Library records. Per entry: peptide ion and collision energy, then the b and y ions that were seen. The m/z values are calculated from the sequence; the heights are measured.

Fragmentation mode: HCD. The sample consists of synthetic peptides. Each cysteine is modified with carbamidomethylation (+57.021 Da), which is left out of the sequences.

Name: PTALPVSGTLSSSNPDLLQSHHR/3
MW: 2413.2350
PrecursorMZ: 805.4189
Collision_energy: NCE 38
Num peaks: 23
175.119 67 y1
199.108 39 b2
270.145 100 b3
312.178 24 y2
383.229 17 b4
445.751 6 y7^2
449.237 14 y3
480.282 6 b5
536.269 32 y4
551.791 9 y9^2
664.327 29 y5
739.361 9 y13^2
777.411 29 y6
890.495 41 y7
918.453 6 y17^2
1005.522 12 y8
1016.514 12 y19^2
1102.575 56 y9
1216.618 13 y10
1303.650 14 y11
1390.682 16 y12
1477.714 17 y13
1590.798 6 y14

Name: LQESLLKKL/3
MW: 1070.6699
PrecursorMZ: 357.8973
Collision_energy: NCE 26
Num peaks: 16
132.102 18 y1
242.150 19 b2
251.192 4 y4^2
260.197 48 y2
307.734 7 y5^2
351.250 19 y6^2
371.193 5 b3
388.292 38 y3
415.771 31 y7^2
458.225 8 b4
470.795 100 b8^2
479.800 40 y8^2
501.376 30 y4
571.309 3 b5
614.460 10 y5
701.492 28 y6

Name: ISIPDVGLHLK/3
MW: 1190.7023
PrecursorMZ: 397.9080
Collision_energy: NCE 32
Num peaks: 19
147.113 18 y1
199.132 1 y3^2
201.123 38 b2
255.674 1 y4^2
260.197 17 y2
284.184 1 y5^2
314.207 2 b3
333.719 4 y6^2
391.232 1 y7^2
397.256 38 y3
411.260 1 b4
439.758 100 y8^2
496.300 1 y9^2
510.340 9 y4
526.287 1 b5
567.361 60 y5
666.430 62 y6
781.457 67 y7
878.509 53 y8

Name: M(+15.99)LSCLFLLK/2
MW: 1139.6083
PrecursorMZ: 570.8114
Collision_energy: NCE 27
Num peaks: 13
147.113 18 y1
260.197 22 y2
261.127 32 b2
348.159 8 b3
373.281 17 y3
440.752 2 y7^2
497.294 1 y8^2
520.349 18 y4
633.433 8 y5
768.342 5 b6
793.464 21 y6
880.496 100 y7
993.580 11 y8

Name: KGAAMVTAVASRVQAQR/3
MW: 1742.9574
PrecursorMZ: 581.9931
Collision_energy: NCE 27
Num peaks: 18
175.119 10 y1
186.124 2 b2
257.161 4 b3
328.198 3 b4
415.234 2 b9^2
459.238 4 b5
543.312 2 y10^2
558.307 4 b6
572.319 4 b12^2
593.836 17 y11^2
601.342 3 y5
643.370 21 y12^2
708.891 23 y13^2
730.392 5 b8
744.409 22 y14^2
779.928 24 y15^2
785.430 3 b16^2
808.438 100 y16^2

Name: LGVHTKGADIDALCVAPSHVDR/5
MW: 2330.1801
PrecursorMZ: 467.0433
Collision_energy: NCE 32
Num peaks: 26
171.113 12 b2
175.119 28 y1
263.640 25 y4^2
290.146 6 y2
307.156 13 y5^2
347.503 5 y9^3
355.683 100 y6^2
389.214 20 y3
391.201 70 y7^2
407.240 8 b4
431.238 9 b13^3
440.238 25 b9^2
440.735 18 y8^2
496.780 11 b10^2
508.288 6 b5
520.751 22 y9^2
526.273 21 y4
554.293 45 b11^2
589.812 49 b12^2
613.305 34 y5
646.354 6 b13^2
710.358 79 y6
781.395 48 y7
879.468 11 b9
880.464 13 y8
1178.616 5 b12

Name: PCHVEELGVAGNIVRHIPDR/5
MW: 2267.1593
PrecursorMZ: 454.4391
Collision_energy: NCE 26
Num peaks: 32
175.119 27 y1
194.103 12 y3^2
250.645 5 y4^2
312.134 22 b5^2
373.884 6 y9^3
376.655 30 b6^2
387.199 86 y3
392.891 12 y10^3
395.150 16 b3
397.225 5 y6^2
416.570 33 y11^3
433.197 23 b7^2
446.759 54 y7^2
449.593 7 y12^3
461.708 66 b8^2
468.600 25 y13^3
494.218 5 b4
500.283 4 y4
503.301 24 y8^2
506.295 7 y14^3
511.242 20 b9^2
546.761 9 b10^2
560.323 36 y9^2
588.833 84 y10^2
590.302 16 b16^3
623.261 7 b5
624.352 100 y11^2
673.886 6 y12^2
702.397 25 y13^2
752.303 21 b6
816.420 12 b15^2
922.409 32 b8

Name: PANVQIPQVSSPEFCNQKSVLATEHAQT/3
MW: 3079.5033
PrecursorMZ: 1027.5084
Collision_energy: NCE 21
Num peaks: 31
169.097 1 b2
283.140 7 b3
382.208 12 b4
456.220 2 y4
510.267 17 b5
585.263 1 y5
623.351 59 b6
686.310 2 y6
720.404 1 b7
757.348 2 y7
793.883 2 y14^2
848.462 1 b8
867.417 3 y15^2
870.432 2 y8
947.531 3 b9
969.500 1 y9
980.465 5 y17^2
1023.981 4 y18^2
1034.563 2 b10
1056.532 3 y10
1067.497 9 y19^2
1106.047 2 b20^2
1117.031 1 y20^2
1121.595 1 b11
1162.589 2 b21^2
1181.061 2 y21^2
1229.587 100 y22^2
1286.129 13 y23^2
1350.158 8 y24^2
1399.693 2 y25^2
1456.714 1 y26^2

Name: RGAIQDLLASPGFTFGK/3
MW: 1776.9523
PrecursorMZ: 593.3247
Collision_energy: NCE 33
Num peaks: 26
147.113 1 y1
204.134 6 y2
263.658 6 b5^2
285.167 3 b3
321.172 11 b6^2
351.203 8 y3
377.200 22 y7^2
377.714 12 b7^2
398.251 14 b4
420.716 3 y8^2
434.256 4 b8^2
452.250 10 y4
469.775 1 b9^2
513.291 1 b10^2
526.310 5 b5
599.319 5 y5
641.337 100 b6
656.340 13 y6
753.393 46 y7
754.421 82 b7
840.425 21 y8
867.505 18 b8
911.462 24 y9
938.542 7 b9
1024.546 6 y10
1025.574 7 b10